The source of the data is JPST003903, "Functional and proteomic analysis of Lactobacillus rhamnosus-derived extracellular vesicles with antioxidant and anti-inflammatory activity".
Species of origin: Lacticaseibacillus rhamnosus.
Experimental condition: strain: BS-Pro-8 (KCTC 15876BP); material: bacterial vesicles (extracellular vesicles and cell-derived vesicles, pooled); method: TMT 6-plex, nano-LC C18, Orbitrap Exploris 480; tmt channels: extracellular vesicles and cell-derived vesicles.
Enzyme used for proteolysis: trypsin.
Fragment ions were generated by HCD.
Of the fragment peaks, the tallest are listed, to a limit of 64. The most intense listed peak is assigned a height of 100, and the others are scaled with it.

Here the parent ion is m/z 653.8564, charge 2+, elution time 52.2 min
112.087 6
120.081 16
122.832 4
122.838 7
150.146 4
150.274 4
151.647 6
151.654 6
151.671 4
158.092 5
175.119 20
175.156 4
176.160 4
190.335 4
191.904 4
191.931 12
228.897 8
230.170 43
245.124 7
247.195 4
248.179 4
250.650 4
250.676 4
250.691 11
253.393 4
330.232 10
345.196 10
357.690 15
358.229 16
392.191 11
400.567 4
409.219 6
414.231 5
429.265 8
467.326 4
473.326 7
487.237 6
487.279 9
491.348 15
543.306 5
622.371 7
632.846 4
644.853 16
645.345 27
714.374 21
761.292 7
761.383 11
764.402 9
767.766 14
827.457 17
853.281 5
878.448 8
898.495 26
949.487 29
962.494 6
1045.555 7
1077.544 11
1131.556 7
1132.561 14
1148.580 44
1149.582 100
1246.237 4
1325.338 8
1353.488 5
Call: (+229.16)-QANNGLAFSR 99%
PTMs: a TMT 6/10/11-plex tag on the N-terminus; Molecular formula: C53[13C]4H92N17[15N]O17; Calculated monoisotopic mass: 1305.6992 Da; Intensity explained: 42%; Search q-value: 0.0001
Labelled peaks: 175.119 is y1 | 409.219 is y3 | 764.402 is y7 | 878.448 is y8 | 949.487 is y9 | 358.229 is b1 | 429.265 is b2 | 543.306 is b3 | 714.374 is b5 | 827.457 is b6 | 898.495 is b7 | 1045.555 is b8 | 158.092 is y1-NH3 | 245.124 is y2-NH3 | 392.191 is y3-NH3 | 330.232 is a1 | 644.853 is precursor-H2O++ | 645.345 is precursor-NH3++ | 112.087 is R-NH3 immonium | 120.081 is F immonium | 230.170 is whole tag